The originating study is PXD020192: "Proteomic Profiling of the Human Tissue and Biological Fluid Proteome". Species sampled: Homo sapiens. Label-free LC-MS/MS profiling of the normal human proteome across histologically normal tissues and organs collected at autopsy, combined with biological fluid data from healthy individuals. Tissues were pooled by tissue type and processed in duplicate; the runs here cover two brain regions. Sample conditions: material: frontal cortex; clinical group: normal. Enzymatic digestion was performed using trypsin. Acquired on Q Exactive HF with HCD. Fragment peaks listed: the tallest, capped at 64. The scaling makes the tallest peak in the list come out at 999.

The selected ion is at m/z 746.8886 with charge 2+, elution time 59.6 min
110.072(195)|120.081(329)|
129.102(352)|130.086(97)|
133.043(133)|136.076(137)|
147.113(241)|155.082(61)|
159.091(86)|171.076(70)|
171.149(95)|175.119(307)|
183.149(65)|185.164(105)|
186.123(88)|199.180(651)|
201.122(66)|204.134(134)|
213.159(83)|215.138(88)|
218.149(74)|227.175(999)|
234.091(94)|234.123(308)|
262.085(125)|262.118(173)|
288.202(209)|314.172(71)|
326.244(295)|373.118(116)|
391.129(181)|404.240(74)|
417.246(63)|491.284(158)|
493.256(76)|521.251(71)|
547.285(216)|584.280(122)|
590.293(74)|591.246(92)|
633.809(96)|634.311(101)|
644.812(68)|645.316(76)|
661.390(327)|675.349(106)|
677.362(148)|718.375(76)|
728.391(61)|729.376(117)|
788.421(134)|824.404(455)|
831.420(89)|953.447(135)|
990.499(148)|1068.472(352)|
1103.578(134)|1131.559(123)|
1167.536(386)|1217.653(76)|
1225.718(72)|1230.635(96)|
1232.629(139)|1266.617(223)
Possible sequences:
  LLVVDEPHADWAK	99%
Molecular formula: C69H105N17O20
Calculated mass: 1491.7722 Da
Error: -6.4 ppm
Intensity explained: 49%
Cleavages seen: 8 of 12
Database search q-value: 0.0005
Protein: Synapsin-2 (SYN2, Q92777)
Location: 116-128
Organism: Homo sapiens
Specificity: one end was not made by the enzyme
Order not fixed by the main ion series: P7-H8, A9-W11
Ion assignments:
110.072(195) [immonium H]|120.081(329) [?]|
129.102(352) [y1-H2O]|130.086(97) [y1-NH3]|
133.043(133) [?]|136.076(137) [?]|
147.113(241) [y1]|155.082(61) [?]|
159.091(86) [immonium W]|171.076(70) [?]|
171.149(95) [?]|175.119(307) [?]|
183.149(65) [?]|185.164(105) [int(LV-CO)]|
186.123(88) [?]|199.180(651) [a2]|
201.122(66) [y2-NH3]|204.134(134) [?]|
213.159(83) [int(LV)]|215.138(88) [?]|
218.149(74) [y2]|227.175(999) [b2]|
234.091(94) [?]|234.123(308) [?]|
262.085(125) [?]|262.118(173) [?]|
288.202(209) [?]|314.172(71) [int(VVD)]|
326.244(295) [b3]|373.118(116) [?]|
391.129(181) [?]|404.240(74) [?]|
417.246(63) [?]|491.284(158) [?]|
493.256(76) [?]|521.251(71) [?]|
547.285(216) [?]|584.280(122) [y10++]|
590.293(74) [y5]|591.246(92) [?]|
633.809(96) [y11++]|634.311(101) [y11++ M+1]|
644.812(68) [?]|645.316(76) [?]|
661.390(327) [?]|675.349(106) [?]|
677.362(148) [?]|718.375(76) [?]|
728.391(61) [?]|729.376(117) [?]|
788.421(134) [?]|824.404(455) [y7]|
831.420(89) [?]|953.447(135) [y8]|
990.499(148) [?]|1068.472(352) [y9]|
1103.578(134) [?]|1131.559(123) [?]|
1167.536(386) [y10]|1217.653(76) [?]|
1225.718(72) [?]|1230.635(96) [?]|
1232.629(139) [?]|1266.617(223) [y11]